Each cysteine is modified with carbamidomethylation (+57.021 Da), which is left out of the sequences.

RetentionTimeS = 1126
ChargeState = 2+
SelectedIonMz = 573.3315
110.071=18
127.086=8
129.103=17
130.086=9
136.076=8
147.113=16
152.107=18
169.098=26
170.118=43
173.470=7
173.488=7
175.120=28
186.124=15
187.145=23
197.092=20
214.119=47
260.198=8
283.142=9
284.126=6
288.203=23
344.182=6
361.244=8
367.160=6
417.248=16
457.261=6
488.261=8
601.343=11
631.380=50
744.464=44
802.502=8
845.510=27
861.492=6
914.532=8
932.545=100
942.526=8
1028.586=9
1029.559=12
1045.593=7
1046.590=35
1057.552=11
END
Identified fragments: 175.120 = y1 | 288.203 = y2 | 417.248 = y3 | 631.380 = y4 | 744.464 = y5 | 845.510 = y6 | 932.545 = y7 | 1046.590 = y8 | 214.119 = b2 | 914.532 = y7-H2O | 1028.586 = y8-H2O | 1029.559 = y8-NH3 | 197.092 = b2-NH3 | 283.142 = b3-H2O | 284.126 = b3-NH3 | 186.124 = a2 | 344.182 = int. K[+86.0368]E
Assignment: VNSTLK[+86.0368]ELR (prob. 45%); VNSTIK[+86.0368]ELR (prob. 45%)
The sequence fits with Ile and with Leu.
Neutral mass: 1144.648 Da

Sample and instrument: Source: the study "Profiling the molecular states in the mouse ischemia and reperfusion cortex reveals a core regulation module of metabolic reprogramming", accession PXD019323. Sample species: Mus musculus. Enzyme used for proteolysis: trypsin. Which instrument and fragmentation? Q Exactive Plus and HCD.